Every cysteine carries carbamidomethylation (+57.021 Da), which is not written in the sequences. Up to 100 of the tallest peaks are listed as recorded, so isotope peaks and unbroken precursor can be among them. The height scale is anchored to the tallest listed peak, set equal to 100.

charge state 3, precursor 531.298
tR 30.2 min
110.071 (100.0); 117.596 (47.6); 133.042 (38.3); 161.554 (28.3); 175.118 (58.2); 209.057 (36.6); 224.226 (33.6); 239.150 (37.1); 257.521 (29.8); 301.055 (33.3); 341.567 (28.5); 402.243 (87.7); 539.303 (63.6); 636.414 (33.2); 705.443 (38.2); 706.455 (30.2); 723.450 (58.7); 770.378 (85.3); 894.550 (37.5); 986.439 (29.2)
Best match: VRPVLASVACHGAVR
P(correct): 90%
Molecular formula: C68H118N24O18S | Matched intensity: 64% | Protein: DNA mismatch repair protein MutL (mutL, A0A0K2GGW3) | Neutral mass: 1590.872 Da
Peak annotations: immonium H (110.07), immonium C(cam) (133.04), y1 (175.12), b2-NH3 (239.15), y4 (402.24), y5 (539.30), b6 (636.41), b7-H2O (705.44), b7 (723.45), y7 (770.38)

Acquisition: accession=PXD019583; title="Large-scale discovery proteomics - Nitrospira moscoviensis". Species of origin: Nitrospira moscoviensis. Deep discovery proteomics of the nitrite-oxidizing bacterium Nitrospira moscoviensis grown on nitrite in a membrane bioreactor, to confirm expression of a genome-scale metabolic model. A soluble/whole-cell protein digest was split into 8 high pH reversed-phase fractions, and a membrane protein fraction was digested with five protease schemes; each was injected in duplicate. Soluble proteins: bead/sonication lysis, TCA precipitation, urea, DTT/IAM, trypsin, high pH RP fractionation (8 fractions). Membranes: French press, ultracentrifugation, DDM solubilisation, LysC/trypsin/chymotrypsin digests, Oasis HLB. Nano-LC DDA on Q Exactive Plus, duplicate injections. Conditions of this sample: run type: fraction series; strain: M-1; genome: NZ_CP011801.1; material: cells; medium: NOB mineral salts medium with nitrite; setting: membrane bioreactor, steady state; extract: soluble protein fraction, high pH reversed-phase fractionated; fraction: high pH fraction 7. The peptides result from digestion with trypsin.